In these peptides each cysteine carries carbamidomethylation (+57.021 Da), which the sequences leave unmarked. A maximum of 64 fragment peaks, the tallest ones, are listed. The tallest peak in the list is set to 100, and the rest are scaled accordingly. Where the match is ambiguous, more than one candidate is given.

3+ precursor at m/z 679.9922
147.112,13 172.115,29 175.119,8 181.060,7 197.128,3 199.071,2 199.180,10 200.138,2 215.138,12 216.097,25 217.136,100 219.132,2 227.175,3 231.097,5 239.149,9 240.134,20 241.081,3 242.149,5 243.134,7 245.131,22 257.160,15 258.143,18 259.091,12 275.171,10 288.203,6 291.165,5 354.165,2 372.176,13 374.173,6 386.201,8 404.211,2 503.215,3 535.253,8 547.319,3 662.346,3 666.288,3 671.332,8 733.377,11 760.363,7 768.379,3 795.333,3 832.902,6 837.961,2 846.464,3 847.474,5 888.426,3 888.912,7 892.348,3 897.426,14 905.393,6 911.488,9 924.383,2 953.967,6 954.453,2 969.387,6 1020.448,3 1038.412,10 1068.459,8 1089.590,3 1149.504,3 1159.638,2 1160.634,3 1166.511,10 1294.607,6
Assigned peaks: 147.11 y1, 275.17 y2, 404.21 y3, 535.25 y4, 666.29 y5, 795.33 y6, 924.38 y7, 1038.41 y8, 1166.51 y9, 1294.61 y10, 768.38 y12^2, 832.90 y13^2, 897.43 y14^2, 953.97 y15^2, 245.13 b2, 374.17 b3, 503.22 b4, 257.16 y2-18, 258.14 y2-17, 386.20 y3-18, 1149.50 y9-17, 888.43 y14-18^2, 888.91 y14-17^2, 217.14 a2, 215.14 internal LE-28, 231.10 internal EE-28, 241.08 internal EE-18, 242.15 internal IQ, 243.13 internal LE, 259.09 internal EE, 354.17 internal LEE-18, 372.18 internal LEE
Sequence: MLEEIQKKNEEMMEQK
Conf.: confident
Other possibilities: nothing close
Calculated monoisotopic mass: 2036.9581 Da | Precursor error: -1.6 ppm | Intensity explained: 61% | Bonds covered: 14 of 15 | Protein match: Guanylate-binding protein 2 (GBP2, P32456) | Position in protein: 503-518 | Precursor neutral mass: 2036.955 Da | Residues the ladder does not order: I5-Q6
Apparently also in the isolation window: SQFGTVEKAEIIADKQSGK, 3+, precursor 679.36. Ions: 216.10 b2, 291.17 y3, 547.32 y5, 662.35 y6, 733.38 y7, 846.46 y8

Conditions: organism=Homo sapiens. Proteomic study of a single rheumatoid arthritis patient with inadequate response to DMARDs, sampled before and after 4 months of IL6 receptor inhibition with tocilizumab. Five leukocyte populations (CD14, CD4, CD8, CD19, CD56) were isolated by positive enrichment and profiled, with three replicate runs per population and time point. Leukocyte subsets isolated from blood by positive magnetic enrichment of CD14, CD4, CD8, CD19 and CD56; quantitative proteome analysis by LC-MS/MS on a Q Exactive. Proteins were cut into peptides with trypsin. Ion dissociation was performed by HCD.